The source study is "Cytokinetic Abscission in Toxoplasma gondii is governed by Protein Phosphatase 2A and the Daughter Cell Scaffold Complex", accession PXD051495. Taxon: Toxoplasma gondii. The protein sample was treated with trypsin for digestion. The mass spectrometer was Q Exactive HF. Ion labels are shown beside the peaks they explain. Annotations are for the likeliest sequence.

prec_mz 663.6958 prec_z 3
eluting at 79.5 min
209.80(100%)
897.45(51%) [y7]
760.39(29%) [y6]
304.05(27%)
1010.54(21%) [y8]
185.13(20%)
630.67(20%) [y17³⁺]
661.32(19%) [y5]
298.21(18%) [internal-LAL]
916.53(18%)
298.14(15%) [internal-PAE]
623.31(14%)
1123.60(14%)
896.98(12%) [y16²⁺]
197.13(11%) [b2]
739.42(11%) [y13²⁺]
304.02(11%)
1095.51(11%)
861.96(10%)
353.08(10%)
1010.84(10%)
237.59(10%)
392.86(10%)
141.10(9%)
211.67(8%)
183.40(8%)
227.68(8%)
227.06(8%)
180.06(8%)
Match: VPAEDGLALLIHVQQETR
Conf.: 0.90
Molecular formula: C87H145N25O28; Calculated mass: 1988.0691 Da; Bond coverage: 7 of 17; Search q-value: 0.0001; Neutral mass: 1988.066 Da; Residues the ladder does not order: A3-D5, G6-L10, Q14-R18